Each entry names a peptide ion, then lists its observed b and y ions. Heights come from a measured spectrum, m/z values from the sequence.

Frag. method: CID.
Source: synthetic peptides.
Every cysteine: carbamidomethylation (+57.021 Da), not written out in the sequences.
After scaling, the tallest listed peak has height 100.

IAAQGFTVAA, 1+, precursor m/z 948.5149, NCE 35
mz[361.208]=0.2 y4 / mz[384.224]=2.4 b4 / mz[441.246]=1.1 b5 / mz[508.277]=1.5 y5 / mz[565.298]=3.1 y6 / mz[588.314]=15.3 b6 / mz[689.362]=9.6 b7 / mz[693.357]=8.6 y7 / mz[764.394]=12.3 y8 / mz[788.430]=100.0 b8 /
mz[835.431]=0.7 y9 / mz[859.467]=58.5 b9

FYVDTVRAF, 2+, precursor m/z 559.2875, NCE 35
mz[166.086]=3.9 y1 / mz[237.123]=6.6 y2 / mz[297.174]=0.2 y5++ / mz[311.139]=59.5 b2 / mz[393.224]=16.7 y3 / mz[404.222]=1.9 y7++ / mz[410.207]=15.9 b3 / mz[441.229]=3.7 b7++ / mz[476.748]=33.7 b8++ / mz[485.753]=7.5 y8++ /
mz[492.293]=14.7 y4 / mz[525.234]=9.8 b4 / mz[593.341]=17.1 y5 / mz[626.282]=7.5 b5 / mz[708.367]=56.7 y6 / mz[725.350]=11.9 b6 / mz[807.436]=100.0 y7 / mz[881.452]=14.3 b7 / mz[952.489]=8.6 b8 / mz[970.499]=2.7 y8

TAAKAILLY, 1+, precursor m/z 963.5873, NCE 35
mz[295.165]=0.1 y2 / mz[372.224]=1.6 b4 / mz[408.249]=0.5 y3 / mz[443.261]=4.0 b5 / mz[521.333]=1.0 y4 / mz[556.345]=15.4 b6 / mz[592.370]=0.6 y5 / mz[669.429]=30.4 b7 / mz[720.465]=2.4 y6 / mz[782.513]=100.0 b8 /
mz[791.503]=2.3 y7 / mz[862.540]=0.1 y8

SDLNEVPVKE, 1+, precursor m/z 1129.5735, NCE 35
mz[375.224]=0.1 y3 / mz[430.193]=1.3 b4 / mz[472.277]=100.0 y4 / mz[559.236]=5.8 b5 / mz[571.345]=16.6 y5 / mz[658.304]=14.7 b6 / mz[700.388]=3.6 y6 / mz[755.357]=2.9 b7 / mz[814.430]=5.2 y7 / mz[854.425]=5.6 b8 /
mz[927.515]=64.4 y8 / mz[982.520]=2.8 b9 / mz[1042.542]=0.3 y9